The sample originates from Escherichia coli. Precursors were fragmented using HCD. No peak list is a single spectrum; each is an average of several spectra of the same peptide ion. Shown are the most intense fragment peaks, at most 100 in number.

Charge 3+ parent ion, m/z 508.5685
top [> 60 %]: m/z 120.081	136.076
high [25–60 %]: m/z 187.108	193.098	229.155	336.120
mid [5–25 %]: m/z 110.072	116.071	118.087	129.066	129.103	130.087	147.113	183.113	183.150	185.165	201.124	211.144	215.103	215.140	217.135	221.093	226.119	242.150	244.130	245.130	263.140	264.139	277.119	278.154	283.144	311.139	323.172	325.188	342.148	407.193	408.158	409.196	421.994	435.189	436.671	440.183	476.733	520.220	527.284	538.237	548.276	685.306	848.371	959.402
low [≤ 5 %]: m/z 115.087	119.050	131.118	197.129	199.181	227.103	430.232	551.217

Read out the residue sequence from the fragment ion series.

The precursor m/z of 508.5685 at charge 3+ translates to a neutral mass of 1522.684 Da.

y-ion ladder, read starting at the C-terminus, from H2O plus a proton (19.018):
y1 147.113: +128.095 = K
y2 278.154: +131.041 = M
y3 409.196: +131.042 = M
y4 538.237: +129.041 = E
y5 685.306: +147.069 = F
y6 848.371: +163.065 = Y
Final y -> MH+: 675.32 = a stretch that the mass alone does not identify

The b series is read from the N-terminus and starts from a proton (1.007):
b2 221.093: +220.086 = perhaps G + Y (order unknown)
b3 336.120: +115.027 = D
b4 435.189: +99.069 = V
b5 548.276: +113.087 = L/I

Given the precursor mass, the b ion at 548.276 and the y ion at 848.371 break bonds that are 128.05 apart: Q

So far the sequence reads [220.086 Da]DVLQYFEMMK, with masses in place of the unread parts. L = Leu or Ile.

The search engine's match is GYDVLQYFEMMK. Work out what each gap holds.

GY weighs 220.085, for the gap of 220.086.
Whole peptide: calculated 1522.684 Da, measured 1522.684.

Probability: 0.99
Peaks accounted for: imm(F) (120.081); y1-H2O (129.103); y1-NH3 (130.087); imm(Y) (136.076); y1 (147.113); int. DV-CO (187.108); a2 (193.098); int. DV (215.103); b2 (221.093); int. LQ (242.150); int. FE (277.119); y2 (278.154); int. YF-CO (283.144); int. YF (311.139); b3 (336.120); a4 (407.193); int. FEM (408.158); y3 (409.196); b4 (435.189); int. YFE (440.183); y4-H2O (520.220); y4 (538.237); b5 (548.276); y5 (685.306); y6 (848.371); y7-NH3 (959.402)